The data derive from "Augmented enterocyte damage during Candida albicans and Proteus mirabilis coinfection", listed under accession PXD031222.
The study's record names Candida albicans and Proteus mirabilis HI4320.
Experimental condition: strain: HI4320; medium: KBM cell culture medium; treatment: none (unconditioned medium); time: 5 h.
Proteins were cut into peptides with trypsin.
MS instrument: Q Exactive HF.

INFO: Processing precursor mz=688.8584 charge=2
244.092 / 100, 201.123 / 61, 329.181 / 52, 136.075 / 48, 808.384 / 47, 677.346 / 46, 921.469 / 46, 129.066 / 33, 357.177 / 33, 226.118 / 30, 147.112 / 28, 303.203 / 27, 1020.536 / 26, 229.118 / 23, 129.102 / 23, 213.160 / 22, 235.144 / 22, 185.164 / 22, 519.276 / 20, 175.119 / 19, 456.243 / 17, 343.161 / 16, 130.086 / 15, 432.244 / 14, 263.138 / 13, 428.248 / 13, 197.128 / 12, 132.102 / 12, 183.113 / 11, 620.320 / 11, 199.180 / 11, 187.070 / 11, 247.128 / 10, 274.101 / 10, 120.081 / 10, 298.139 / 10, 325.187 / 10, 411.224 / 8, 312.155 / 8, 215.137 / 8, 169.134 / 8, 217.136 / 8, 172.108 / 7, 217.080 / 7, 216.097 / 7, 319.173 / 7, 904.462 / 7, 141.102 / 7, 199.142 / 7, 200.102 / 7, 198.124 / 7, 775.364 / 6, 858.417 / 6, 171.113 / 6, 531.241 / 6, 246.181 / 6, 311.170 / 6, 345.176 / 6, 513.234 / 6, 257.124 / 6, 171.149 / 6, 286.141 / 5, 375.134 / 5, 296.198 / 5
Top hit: GADIVLMGTSEGVK [near certain]
PTMs: none; Calculated monoisotopic mass: 1375.7017 Da; Mass error: +0.4 ppm; Bonds covered: 12 of 13; From protein: Ribose-5-phosphate isomerase A (rpiA, B4F0Q0); Position in protein: 202-215; Precursor neutral mass: 1375.702 Da; Order not shown by the fragments: G1-A2
Ions assigned: 129.066 is b2 | 129.102 is y1-H2O | 130.086 is y1-NH3 | 147.112 is y1 | 185.164 is int. IV-CO | 187.070 is int. AD | 201.123 is int. DI-CO | 213.160 is int. IV | 216.097 is a3 | 217.080 is int. SE | 229.118 is int. DI | 244.092 is b3 | 246.181 is y2 | 274.101 is int. SEG | 286.141 is int. EGV | 303.203 is y3 | 329.181 is a4 | 357.177 is b4 | 428.248 is a5 | 432.244 is y4 | 456.243 is b5 | 519.276 is y5 | 620.320 is y6 | 677.346 is y7 | 808.384 is y8 | 921.469 is y9 | 1020.536 is y10